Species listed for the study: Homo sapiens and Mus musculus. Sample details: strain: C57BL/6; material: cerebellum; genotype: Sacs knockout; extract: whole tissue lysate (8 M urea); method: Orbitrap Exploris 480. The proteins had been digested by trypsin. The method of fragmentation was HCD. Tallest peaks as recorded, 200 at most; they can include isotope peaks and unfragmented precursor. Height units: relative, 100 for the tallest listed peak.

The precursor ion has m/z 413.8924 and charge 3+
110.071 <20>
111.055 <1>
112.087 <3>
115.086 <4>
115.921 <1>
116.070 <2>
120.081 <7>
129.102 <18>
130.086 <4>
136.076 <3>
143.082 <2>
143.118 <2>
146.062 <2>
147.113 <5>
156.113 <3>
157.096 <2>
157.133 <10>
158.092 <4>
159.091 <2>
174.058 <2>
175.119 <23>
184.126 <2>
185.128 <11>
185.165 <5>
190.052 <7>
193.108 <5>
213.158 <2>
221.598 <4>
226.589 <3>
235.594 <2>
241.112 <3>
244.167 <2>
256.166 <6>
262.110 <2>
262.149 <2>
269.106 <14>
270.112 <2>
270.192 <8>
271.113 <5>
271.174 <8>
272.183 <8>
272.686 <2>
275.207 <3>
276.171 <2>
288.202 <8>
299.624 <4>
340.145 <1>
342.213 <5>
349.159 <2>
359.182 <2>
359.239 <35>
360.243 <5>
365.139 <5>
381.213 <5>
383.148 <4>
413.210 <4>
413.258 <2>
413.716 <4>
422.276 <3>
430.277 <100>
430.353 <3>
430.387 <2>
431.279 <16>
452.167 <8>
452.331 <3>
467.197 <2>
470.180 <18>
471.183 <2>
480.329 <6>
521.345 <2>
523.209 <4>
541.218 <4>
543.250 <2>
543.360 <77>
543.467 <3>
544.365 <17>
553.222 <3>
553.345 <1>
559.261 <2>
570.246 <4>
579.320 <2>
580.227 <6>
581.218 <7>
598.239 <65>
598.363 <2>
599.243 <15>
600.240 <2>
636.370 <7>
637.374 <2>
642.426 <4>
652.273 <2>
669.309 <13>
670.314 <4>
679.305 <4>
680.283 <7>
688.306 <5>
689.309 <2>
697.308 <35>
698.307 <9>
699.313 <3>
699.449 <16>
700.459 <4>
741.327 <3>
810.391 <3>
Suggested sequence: HMNSAGVLAALR (confidence 99%)
Modified residues: none | Precursor mass error: -0.0 ppm | Protein: 3'(2'),5'-bisphosphate nucleotidase 1 (Bpnt1, Q9Z0S1) | Taxon: Mus musculus | Measured neutral mass: 1238.655 Da | Residues the ladder does not order: H1-M2
Identified fragments: y1+ at 175.12; y2+ at 288.20; y3+ at 359.24; y4+ at 430.28; y5+ at 543.36; y5++ at 272.18; y6+ at 642.43; y7+ at 699.45; b2+ at 269.11; b3+ at 383.15; b4+ at 470.18; b4++ at 235.59; b5+ at 541.22; b5++ at 271.11; b6+ at 598.24; b6++ at 299.62; b7+ at 697.31; b7++ at 349.16; b8+ at 810.39; y1-NH3+ at 158.09; y2-H2O+ at 270.19; y2-NH3+ at 271.17; y3-NH3+ at 342.21; b3-H2O+ at 365.14; b4-H2O+ at 452.17; b4-H2O++ at 226.59; b5-H2O+ at 523.21; b5-H2O++ at 262.11; b6-H2O+ at 580.23; b6-NH3+ at 581.22; b7-NH3+ at 680.28; a2+ at 241.11; a6+ at 570.25; a7+ at 669.31; AA-CO internal at 115.09; GV-CO internal at 129.10; AA internal at 143.08; GV internal at 157.10; LA-CO internal at 157.13; LA internal at 185.13; VL-CO internal at 185.17; VL internal at 213.16; LAA internal at 256.17; H immonium at 110.07; R-NH3 immonium at 112.09; b2+ 13C at 270.11; y5++ 13C at 272.69; y3+ 13C at 360.24; y4+ 13C at 431.28; b4+ 13C at 471.18; y5+ 13C at 544.37; b6+ 13C at 599.24; a7+ 13C at 670.31; b7+ 13C at 698.31; b7+ 13C2 at 699.31